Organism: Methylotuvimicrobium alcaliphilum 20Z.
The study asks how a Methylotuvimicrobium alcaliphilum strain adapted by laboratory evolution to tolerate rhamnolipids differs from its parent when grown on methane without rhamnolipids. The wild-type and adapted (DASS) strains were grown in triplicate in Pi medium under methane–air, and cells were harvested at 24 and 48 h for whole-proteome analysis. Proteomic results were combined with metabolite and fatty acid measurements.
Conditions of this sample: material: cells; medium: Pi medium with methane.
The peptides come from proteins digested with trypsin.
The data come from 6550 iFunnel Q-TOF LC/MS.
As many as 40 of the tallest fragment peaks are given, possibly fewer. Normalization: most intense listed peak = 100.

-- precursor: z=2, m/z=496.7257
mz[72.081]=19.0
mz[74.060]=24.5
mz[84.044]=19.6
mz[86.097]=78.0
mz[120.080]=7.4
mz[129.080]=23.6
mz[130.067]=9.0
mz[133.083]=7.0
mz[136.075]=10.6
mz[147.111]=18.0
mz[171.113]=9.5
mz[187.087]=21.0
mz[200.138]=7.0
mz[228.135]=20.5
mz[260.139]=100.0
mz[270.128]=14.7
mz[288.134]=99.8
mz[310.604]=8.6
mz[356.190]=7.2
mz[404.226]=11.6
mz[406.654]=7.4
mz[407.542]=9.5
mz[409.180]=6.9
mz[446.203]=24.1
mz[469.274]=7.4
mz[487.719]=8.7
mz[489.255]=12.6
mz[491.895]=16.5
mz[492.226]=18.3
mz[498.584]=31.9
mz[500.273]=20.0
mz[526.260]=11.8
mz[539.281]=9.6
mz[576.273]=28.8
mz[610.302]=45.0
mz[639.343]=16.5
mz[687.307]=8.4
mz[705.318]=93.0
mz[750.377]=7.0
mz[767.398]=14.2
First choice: TWEGDAWK
Assignment confidence: 0.99
Modifications: none
Chemical formula: C46H61N11O14
Calculated monoisotopic mass: 991.4399 Da
Precursor mass error: -3.1 ppm
Matched intensity: 49%
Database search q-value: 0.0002
Protein's organism: Methylotuvimicrobium alcaliphilum
Annotation:
- a1, 74.060
- immonium E-H2O, 84.044
- y1, 147.111
- a2, 260.139
- b2-H2O, 270.128
- b2, 288.134
- y3, 404.226
- y7++, 446.203
- precursor-H2O++, 487.719
- y5, 576.273
- y6-H2O, 687.307
- y6, 705.318